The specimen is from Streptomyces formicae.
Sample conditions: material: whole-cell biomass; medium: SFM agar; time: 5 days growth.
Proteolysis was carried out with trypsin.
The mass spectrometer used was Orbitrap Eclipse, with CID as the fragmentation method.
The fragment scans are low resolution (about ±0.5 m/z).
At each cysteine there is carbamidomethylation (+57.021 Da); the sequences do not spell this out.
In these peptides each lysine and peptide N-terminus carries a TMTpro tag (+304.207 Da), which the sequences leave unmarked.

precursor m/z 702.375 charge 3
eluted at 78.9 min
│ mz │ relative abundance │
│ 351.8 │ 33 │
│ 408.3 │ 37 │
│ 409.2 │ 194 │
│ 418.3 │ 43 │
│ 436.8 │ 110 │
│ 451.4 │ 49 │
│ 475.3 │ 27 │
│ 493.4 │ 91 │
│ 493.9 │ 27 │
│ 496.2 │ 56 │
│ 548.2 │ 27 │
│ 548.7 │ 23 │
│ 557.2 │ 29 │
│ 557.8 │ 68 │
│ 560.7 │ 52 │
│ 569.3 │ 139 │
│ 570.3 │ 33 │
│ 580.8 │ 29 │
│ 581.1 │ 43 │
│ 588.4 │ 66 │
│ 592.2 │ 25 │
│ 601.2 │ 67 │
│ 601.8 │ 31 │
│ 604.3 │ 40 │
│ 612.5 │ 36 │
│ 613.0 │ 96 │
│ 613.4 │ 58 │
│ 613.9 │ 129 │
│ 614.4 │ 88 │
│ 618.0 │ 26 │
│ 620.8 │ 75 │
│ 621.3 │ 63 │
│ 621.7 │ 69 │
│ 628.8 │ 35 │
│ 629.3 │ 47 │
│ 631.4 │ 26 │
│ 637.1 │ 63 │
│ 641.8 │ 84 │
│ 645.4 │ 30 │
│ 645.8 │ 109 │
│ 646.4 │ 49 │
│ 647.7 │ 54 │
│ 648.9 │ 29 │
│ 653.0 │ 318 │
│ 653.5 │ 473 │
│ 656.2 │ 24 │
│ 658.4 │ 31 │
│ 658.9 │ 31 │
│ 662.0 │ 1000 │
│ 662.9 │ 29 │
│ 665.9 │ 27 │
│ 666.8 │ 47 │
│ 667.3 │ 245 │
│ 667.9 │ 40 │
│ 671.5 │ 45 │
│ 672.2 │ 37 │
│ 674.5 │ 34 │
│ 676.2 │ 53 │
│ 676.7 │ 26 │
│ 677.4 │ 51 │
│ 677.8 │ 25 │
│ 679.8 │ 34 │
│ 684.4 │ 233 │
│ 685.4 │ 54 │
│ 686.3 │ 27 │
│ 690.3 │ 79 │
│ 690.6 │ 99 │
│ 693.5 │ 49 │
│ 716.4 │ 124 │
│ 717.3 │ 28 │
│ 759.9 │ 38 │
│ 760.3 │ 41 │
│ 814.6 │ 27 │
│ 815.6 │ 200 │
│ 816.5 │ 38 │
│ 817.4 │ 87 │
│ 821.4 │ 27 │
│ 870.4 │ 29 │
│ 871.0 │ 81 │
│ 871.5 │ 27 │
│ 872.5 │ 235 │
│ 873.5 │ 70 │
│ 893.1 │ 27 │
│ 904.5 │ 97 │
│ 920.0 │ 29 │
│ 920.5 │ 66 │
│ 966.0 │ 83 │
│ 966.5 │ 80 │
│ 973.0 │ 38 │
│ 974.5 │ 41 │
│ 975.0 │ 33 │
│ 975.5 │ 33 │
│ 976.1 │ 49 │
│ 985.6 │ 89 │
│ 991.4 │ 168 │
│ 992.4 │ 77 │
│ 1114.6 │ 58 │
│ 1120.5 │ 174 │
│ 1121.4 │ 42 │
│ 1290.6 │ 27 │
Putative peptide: IGIGGIGIESSTFCPHR (99%)
PTMs: only the fixed ones; Molecular formula: C86[13C]7H150N24[15N]2O27S; Theoretical neutral mass: 2104.1060 Da; Intensity explained: 36%; Cleavages seen: 13 of 16; Taxon: Streptomyces formicae
Fragment assignments:
409.2: y3
569.3: y4
716.4: y5
817.4: y6
904.5: y7
991.4: y8
496.2: y8(2+)
1120.5: y9
560.7: y9(2+)
1290.6: y11
645.8: y11(2+)
418.3: b1
475.3: b2
588.4: b3
815.6: b6
872.5: b7
436.8: b7(2+)
985.6: b8
493.4: b8(2+)
1114.6: b9
966.0: b16(2+)
684.4: b5-18
570.3: y4 M+1
685.4: b5-18 M+1
717.3: y5 M+1
816.5: b6 M+1
873.5: b7 M+1
992.4: y8 M+1
1121.4: y9 M+1